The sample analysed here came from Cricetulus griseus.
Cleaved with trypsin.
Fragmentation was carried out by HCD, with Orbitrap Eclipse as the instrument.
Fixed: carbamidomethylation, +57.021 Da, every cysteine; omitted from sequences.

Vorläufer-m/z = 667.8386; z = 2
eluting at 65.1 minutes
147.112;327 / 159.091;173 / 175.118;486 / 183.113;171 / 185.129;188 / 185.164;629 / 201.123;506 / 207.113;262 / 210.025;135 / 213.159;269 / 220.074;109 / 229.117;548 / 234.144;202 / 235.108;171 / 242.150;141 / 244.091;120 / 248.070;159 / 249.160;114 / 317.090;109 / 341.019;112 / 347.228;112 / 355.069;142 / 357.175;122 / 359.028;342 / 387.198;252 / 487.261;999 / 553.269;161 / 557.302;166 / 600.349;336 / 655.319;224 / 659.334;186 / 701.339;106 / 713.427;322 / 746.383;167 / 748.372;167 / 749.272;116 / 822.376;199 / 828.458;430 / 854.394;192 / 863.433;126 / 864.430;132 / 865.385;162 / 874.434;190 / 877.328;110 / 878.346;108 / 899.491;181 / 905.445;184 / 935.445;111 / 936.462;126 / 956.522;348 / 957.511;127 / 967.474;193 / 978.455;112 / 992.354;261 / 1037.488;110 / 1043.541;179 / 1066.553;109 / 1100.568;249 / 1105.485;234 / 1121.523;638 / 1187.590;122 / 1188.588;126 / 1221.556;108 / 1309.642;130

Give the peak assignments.
175.118 y_1+
487.261 y_4+
600.349 y_5+
713.427 y_6+
828.458 y_7+
899.491 y_8+
956.522 y_9+
1043.541 y_10+
1100.568 y_11+
1187.590 y_12+
235.108 b_2+
207.113 a_2+
659.334 precursor-NH3++
244.091 int. GAD
357.175 int. GADL
1188.588 y_12+ M+1

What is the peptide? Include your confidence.
FSGSGADLLPSQR [high]
Further peaks fit a co-eluting peptide: SCCTSVNEVICHGIPDR, 3+, precursor 668.63. Ions: b_2+ 248.070, y_3+ 387.198, y_5+ 557.302, y_7+ 854.394, y_8+ 967.474